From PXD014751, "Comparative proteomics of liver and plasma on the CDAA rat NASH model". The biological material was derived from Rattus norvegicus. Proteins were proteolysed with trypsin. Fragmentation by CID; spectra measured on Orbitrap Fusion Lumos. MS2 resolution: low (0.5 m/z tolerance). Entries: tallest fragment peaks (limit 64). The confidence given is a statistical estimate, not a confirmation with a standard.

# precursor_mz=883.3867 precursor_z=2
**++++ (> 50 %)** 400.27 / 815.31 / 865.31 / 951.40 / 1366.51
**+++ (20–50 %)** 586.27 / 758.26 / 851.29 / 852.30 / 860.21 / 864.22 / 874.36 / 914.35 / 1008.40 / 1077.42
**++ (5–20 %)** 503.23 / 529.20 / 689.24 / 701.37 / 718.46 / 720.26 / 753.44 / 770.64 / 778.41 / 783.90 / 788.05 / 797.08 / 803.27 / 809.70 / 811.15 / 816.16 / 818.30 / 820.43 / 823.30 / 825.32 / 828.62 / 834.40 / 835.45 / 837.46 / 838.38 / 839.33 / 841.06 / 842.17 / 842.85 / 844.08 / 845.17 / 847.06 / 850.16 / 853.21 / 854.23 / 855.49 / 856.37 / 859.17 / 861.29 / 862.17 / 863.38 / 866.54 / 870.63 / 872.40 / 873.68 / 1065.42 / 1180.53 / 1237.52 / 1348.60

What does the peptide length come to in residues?
It has 16 residues.

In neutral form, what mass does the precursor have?
1764.759 Da. Working: subtract the proton mass 1.00728 from the m/z, then multiply by 2.

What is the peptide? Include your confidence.
(ac)-MELSGEYVGGDGEPQR
Confidence: very high
Runners-up: none found

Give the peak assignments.
400.27	y3
529.20	y4
586.27	y5
701.37	y6
758.26	y7
815.31	y8
914.35	y9
1077.42	y10
797.08	y15++
503.23	b4
689.24	b6
852.30	b7
951.40	b8
1008.40	b9
1065.42	b10
1180.53	b11
1237.52	b12
1366.51	b13
834.40	b7-H2O
874.36	parent-H2O++
816.16	y8 M+1
835.45	b7-H2O M+1
853.21	b7 M+1

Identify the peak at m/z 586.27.
The m/z 586.27 peak is y5, meaning the last 5 residues (GEPQR), charge 1+.